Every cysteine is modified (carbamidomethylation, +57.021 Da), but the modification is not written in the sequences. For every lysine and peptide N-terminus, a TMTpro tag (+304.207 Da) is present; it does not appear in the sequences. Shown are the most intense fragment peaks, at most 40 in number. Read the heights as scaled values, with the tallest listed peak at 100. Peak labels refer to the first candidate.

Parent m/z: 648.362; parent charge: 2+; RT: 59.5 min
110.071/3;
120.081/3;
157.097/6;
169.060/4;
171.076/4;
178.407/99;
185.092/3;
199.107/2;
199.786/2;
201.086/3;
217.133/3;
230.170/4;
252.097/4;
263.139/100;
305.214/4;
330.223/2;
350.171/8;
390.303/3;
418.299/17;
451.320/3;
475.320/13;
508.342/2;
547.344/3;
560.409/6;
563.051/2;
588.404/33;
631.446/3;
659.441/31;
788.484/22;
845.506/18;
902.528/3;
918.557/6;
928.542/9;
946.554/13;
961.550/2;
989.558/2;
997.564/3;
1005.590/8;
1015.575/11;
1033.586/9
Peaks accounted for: 263.139 [y2], 350.171 [y3], 418.299 [b1], 475.320 [b2], 588.404 [b3], 659.441 [b4], 788.484 [b5], 845.506 [b6], 946.554 [b7], 1033.586 [b8], 928.542 [b7-H2O], 1015.575 [b8-H2O], 390.303 [a1], 560.409 [a3], 631.446 [a4], 918.557 [a7], 1005.590 [a8], 157.097 [int SP-CO], 185.092 [int SP], 201.086 [int AE], 120.081 [imm F], 305.214 [cleaved tag]
Candidate: LGLAEGTSPF
Confidence: high, 99%
Other contenders: nothing close
Chemical formula: C53[13C]7H95N11[15N]2O18
Intensity explained: 69%
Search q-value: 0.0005
Residues the ladder does not order: P9-F10

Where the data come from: Sample from Homo sapiens. The protease used was trypsin. Spectra from Orbitrap Fusion Lumos, fragmentation method HCD.